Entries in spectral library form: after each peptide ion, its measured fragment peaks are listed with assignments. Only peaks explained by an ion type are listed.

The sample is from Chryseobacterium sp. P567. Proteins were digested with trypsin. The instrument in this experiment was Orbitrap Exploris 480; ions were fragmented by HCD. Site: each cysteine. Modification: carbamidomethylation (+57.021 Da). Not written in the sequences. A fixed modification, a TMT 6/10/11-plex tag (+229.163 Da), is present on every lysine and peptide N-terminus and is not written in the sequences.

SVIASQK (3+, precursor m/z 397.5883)
{141.07, 18} internal-AS-H2O
{159.08, 29} internal-AS
{216.10, 43} internal-SQ
{230.17, 234} intact tag
{244.16, 105} y_2-NH3^2
{252.67, 16} y_2^2
{287.67, 49} y_3-NH3^2
{289.21, 27} a_1
{296.19, 13} y_3^2
{317.20, 217} b_1
{322.70, 14} y_4-H2O^2
{359.25, 17} y_1-NH3
{376.28, 719} y_1
{388.28, 177} a_2
{416.27, 999} b_2
{487.31, 265} y_2-NH3
{501.36, 91} a_3
{504.33, 235} y_2
{529.35, 687} b_3
{572.40, 29} a_4
{573.35, 28} y_3-H2O
{574.34, 43} y_3-NH3
{591.37, 262} y_3
{600.39, 297} b_4
{644.39, 49} y_4-H2O
{645.38, 23} y_4-NH3
{659.43, 11} a_5
{662.40, 88} y_4
{669.41, 51} b_5-H2O
{687.42, 24} b_5
Confidence: 99%

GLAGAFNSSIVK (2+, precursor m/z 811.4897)
{120.08, 84} imm. F
{230.17, 999} intact tag
{287.19, 186} b_1
{372.28, 158} a_2
{376.28, 693} y_1
{400.28, 249} b_2
{471.31, 228} b_3
{475.34, 259} y_2
{528.33, 155} b_4
{571.38, 99} a_5
{588.43, 75} y_3
{599.37, 245} b_5
{675.46, 141} y_4
{746.44, 168} b_6
{762.49, 119} y_5
{802.48, 192} prec-H2O^2
{802.98, 215} prec-NH3^2
{860.48, 129} b_7
{876.53, 146} y_6
{947.52, 109} b_8
{1016.54, 92} b_9-H2O
{1023.60, 134} y_7
{1034.54, 202} b_9
{1147.63, 179} b_10
{1151.66, 181} y_9
{1222.70, 119} y_10
{1246.70, 182} b_11
Confidence: 99%